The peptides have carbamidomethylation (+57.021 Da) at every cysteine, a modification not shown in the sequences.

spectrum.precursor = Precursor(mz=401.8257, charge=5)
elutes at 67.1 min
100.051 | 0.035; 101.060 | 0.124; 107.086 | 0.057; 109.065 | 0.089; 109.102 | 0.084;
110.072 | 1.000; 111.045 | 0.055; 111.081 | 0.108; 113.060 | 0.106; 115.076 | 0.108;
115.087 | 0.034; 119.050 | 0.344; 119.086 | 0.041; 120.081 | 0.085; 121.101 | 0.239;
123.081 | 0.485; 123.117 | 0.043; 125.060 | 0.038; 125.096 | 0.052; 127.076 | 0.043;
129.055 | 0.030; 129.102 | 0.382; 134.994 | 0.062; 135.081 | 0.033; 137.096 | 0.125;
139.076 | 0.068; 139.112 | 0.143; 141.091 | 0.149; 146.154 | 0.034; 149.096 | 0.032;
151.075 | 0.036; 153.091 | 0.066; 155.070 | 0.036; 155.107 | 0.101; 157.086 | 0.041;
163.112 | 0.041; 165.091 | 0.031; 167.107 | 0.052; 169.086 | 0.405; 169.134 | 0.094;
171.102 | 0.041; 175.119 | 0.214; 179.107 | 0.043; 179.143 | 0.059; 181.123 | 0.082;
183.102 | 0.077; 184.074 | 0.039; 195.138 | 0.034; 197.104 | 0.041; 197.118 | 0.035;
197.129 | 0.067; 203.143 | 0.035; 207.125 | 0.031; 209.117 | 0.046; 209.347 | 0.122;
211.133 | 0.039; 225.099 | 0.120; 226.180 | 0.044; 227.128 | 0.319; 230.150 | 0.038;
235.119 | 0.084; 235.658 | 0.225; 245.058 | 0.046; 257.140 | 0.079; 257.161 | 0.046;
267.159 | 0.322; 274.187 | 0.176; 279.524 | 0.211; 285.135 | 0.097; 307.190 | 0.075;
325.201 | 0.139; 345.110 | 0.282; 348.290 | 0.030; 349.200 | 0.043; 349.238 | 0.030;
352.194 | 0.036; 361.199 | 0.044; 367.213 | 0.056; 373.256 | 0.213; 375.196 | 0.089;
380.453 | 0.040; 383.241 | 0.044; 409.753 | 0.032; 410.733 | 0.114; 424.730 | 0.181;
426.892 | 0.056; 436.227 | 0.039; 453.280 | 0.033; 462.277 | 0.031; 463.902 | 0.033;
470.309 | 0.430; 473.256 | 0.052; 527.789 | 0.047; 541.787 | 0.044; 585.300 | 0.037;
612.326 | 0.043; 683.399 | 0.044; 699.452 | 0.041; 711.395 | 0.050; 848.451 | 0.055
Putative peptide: HFGRPPGVPHSHTKPVVR [confident]
Calculated mass: 2004.0918 Da; Precursor error: +0.1 ppm; Share of listed intensity explained: 31%; Bonds covered: 11 of 17; Stretches of unproven order: H1-F2, G3-G7, T13-K14
Assigned peaks: y(1) 175.119, y(2) 274.187, y(3) 373.256, y(4) 470.309, y(4)++ 235.658, y(6) 699.452, y(8)++ 462.277, b(2) 285.135, b(7)++ 375.196, b(8) 848.451, b(8)++ 424.730, b(9)++ 473.256, b(10)++ 541.787, b(11)++ 585.300, b(12)+++ 436.227, y(2)-NH3 257.161, y(4)-NH3 453.280, y(7)-H2O++ 409.753, a(2) 257.140, int. FGR 361.199, immonium H 110.072, immonium F 120.081

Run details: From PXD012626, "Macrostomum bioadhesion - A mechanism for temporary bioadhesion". The analysed material came from Macrostomum lignano. Experimental condition: strain: DV1. Peptides were generated by digestion with trypsin. These are HCD spectra acquired on Q Exactive.